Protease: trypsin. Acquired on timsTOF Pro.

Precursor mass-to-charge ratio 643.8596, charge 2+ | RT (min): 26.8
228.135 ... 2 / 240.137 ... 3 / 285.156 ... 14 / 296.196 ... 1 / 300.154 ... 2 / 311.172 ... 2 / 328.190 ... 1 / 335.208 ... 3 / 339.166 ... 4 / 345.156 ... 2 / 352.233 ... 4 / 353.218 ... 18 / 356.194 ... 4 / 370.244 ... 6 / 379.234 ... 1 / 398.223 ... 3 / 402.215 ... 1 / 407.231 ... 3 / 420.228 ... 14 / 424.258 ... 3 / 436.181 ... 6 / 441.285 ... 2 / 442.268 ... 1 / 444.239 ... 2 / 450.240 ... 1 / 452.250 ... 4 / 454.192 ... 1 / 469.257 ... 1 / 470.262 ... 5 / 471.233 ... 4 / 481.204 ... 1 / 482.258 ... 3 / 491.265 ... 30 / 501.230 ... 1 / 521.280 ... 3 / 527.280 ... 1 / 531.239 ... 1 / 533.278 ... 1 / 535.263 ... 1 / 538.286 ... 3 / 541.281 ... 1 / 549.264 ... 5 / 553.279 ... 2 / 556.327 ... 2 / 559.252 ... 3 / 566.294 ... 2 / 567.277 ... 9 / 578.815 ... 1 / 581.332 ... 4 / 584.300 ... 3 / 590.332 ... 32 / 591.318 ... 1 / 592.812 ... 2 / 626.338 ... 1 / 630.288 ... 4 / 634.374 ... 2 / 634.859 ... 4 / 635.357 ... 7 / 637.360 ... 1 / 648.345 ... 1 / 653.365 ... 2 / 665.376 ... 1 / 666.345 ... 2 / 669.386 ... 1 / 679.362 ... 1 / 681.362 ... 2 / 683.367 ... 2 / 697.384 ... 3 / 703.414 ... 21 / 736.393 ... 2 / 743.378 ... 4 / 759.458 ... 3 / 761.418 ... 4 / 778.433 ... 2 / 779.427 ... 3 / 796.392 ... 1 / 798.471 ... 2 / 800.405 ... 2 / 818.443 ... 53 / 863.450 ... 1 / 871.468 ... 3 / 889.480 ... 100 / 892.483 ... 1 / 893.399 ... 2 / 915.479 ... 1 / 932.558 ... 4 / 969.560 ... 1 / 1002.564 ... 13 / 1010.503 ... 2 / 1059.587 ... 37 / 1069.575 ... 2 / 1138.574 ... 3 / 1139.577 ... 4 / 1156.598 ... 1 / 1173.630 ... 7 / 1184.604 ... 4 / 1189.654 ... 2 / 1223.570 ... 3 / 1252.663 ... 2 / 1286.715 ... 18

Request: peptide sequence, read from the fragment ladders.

Charge 2+ and m/z 643.8596 put the neutral mass of the precursor at 1285.705 Da.

We read the y series from the C-terminus, starting from water plus a proton (19.018):
y 420.228: +401.210 = a gap, not read here
y 491.265: +71.037 = A
y 590.332: +99.067 = V
y 703.414: +113.082 = L/I
y 818.443: +115.029 = D
y 889.480: +71.037 = A
y 1002.564: +113.084 = L/I
y 1059.587: +57.023 = G
y 1173.630: +114.043 = N
Between the last y ion and the whole peptide (MH+): 113.08 = L/I

Start at 1.007 (a proton) and follow the b series from the N-terminus:
b2 228.135: +227.128 = a gap, perhaps A + R, or L/I + N, or Q + V
b3 285.156: +57.021 = G
b 584.300: +299.144 = a gap, perhaps L/I + W
b 697.384: +113.084 = L/I

These singly charged ions give only part of the sequence: LNGLADLVA<gap 401.210>. Leu and Ile weigh the same, so both are written L.

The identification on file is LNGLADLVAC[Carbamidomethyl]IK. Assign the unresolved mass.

401.210 = C[Carbamidomethyl]IK (calculated 401.210)
The peptide's calculated mass is 1285.706 Da.

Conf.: near certain
Assignments: [(228.135, "b2+"), (285.156, "b3+"), (300.154, "LAD internal"), (345.156, "AC[Carbamidomethyl]I internal"), (356.194, "NGLA internal"), (402.215, "y3-H2O+"), (420.228, "y3+"), (452.250, "b5-NH3+"), (491.265, "y4+"), (566.294, "b6-H2O+"), (567.277, "b6-NH3+"), (584.300, "b6+"), (590.332, "y5+"), (634.859, "p-H2O++"), (697.384, "b7+"), (703.414, "y6+"), (779.427, "b8-NH3+"), (818.443, "y7+"), (871.468, "y8-H2O+"), (889.480, "y8+"), (1002.564, "y9+"), (1010.503, "b10-NH3+"), (1059.587, "y10+"), (1156.598, "y11-NH3+"), (1173.630, "y11+"), (1286.715, "p+")]